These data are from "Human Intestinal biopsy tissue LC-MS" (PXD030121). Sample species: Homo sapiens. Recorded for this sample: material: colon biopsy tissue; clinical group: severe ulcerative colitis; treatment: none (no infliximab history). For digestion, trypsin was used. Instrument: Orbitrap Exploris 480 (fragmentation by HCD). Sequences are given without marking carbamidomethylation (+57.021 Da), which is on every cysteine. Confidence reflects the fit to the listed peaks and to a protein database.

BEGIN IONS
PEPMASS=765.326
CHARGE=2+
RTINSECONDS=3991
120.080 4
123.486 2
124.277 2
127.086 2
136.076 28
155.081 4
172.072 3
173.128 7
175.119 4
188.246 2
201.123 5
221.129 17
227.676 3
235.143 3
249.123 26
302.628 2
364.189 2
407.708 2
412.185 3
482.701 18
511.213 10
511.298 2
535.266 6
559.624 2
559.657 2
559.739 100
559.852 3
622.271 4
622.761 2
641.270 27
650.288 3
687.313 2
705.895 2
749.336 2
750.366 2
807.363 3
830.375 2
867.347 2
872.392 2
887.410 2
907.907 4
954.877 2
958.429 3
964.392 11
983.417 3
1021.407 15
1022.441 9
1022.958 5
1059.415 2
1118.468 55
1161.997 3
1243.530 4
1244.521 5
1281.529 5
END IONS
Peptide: TFYPGPGCDSLCR
Chance of being right: 99%
Next best: none
Elemental formula: C65H96N18O21S2 | Intensity explained: 79% | Source protein: IgGFc-binding protein (FCGBP, Q9Y6R7) | Neutral mass: 1528.637 Da | Order not shown by the fragments: T1-F2, G7-C8, S10-C12
Peak labels: 120.080 [imm F] | 127.086 [PG-CO internal] | 136.076 [imm Y] | 155.081 [PG internal] | 173.128 [SL-CO internal] | 175.119 [y1] | 201.123 [SL internal] | 221.129 [a2] | 249.123 [b2] | 412.185 [b3] | 482.701 [y8++] | 511.213 [y9++] | 535.266 [y4] | 559.739 [y10++] | 641.270 [y11++] | 650.288 [y5] | 867.347 [y7] | 964.392 [y8] | 1021.407 [y9] | 1118.468 [y10] | 1281.529 [y11]